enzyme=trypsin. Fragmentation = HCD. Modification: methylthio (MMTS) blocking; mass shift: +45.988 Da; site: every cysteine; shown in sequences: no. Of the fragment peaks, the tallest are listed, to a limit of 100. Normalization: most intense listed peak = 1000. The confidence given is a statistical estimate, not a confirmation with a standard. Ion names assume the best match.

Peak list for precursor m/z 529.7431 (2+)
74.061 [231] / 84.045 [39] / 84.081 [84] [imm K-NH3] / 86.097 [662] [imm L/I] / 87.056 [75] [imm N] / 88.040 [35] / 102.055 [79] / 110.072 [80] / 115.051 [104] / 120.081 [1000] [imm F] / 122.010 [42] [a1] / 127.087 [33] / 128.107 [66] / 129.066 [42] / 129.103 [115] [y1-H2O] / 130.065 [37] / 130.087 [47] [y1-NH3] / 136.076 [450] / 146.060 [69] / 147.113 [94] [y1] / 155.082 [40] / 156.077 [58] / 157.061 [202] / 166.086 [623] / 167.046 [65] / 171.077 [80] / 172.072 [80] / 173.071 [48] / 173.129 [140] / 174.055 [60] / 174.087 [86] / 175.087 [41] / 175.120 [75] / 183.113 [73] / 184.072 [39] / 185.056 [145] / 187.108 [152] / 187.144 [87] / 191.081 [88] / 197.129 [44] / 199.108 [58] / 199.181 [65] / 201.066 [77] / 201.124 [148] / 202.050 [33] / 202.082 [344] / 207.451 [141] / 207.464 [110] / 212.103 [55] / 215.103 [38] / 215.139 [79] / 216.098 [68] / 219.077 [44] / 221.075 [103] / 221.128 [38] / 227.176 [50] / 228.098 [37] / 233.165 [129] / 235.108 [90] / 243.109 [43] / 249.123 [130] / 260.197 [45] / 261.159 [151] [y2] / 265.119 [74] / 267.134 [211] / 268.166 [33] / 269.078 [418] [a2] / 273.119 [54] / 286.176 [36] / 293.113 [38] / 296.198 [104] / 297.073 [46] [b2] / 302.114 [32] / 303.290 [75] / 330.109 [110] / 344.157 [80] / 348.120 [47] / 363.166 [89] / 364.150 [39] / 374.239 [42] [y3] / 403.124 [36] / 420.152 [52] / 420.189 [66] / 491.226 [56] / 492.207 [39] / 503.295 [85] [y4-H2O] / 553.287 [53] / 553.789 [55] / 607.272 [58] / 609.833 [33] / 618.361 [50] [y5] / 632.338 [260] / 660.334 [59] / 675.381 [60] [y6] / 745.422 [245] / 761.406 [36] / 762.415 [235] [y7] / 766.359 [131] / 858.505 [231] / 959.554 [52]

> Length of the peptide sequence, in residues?
Peptide length = 9 residues.

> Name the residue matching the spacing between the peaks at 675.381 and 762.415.
The gap comes to 87.034. The residue that fits is serine (S), residue mass 87.032.

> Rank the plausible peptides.
  CFSGPFLNK (confident, 99%)

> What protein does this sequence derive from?
Scm-like with four MBT domains protein 2 (Sfmbt2, Q5DTW2), residues 537 to 545.